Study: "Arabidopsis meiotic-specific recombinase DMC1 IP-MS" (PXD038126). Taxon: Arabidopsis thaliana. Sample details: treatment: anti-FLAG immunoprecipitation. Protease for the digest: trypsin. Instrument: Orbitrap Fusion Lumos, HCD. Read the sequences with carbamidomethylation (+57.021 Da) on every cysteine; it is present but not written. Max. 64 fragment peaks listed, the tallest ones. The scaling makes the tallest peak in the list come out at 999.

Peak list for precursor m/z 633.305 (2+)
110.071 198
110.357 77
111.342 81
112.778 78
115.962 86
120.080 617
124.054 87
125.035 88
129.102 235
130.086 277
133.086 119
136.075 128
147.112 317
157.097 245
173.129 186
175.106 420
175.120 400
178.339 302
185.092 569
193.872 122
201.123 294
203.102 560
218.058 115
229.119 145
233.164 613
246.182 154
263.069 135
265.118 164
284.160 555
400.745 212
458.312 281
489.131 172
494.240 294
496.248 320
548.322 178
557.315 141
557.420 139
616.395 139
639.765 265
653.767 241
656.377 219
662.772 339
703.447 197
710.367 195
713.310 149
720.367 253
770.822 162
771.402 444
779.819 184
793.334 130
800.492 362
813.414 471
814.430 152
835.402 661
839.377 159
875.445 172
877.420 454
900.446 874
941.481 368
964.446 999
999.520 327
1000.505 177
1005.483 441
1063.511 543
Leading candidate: TTVEDM(+15.99)DLAVR 0.50 / TTVEDM(+15.99)DIAVR 0.50
The sequence fits with Ile and with Leu.
Observed mass: 1264.595 Da
Peak assignments, assuming the first: y1 (175.120) | y4 (458.312) | y6 (720.367) | y7 (835.402) | y8 (964.446) | y9 (1063.511) | b2 (203.102) | y6-CH4SO (656.377) | y7-CH4SO (771.402) | y8-CH4SO (900.446) | y9-CH4SO (999.520) | b2-H2O (185.092) | b3-H2O (284.160) | a2 (175.106)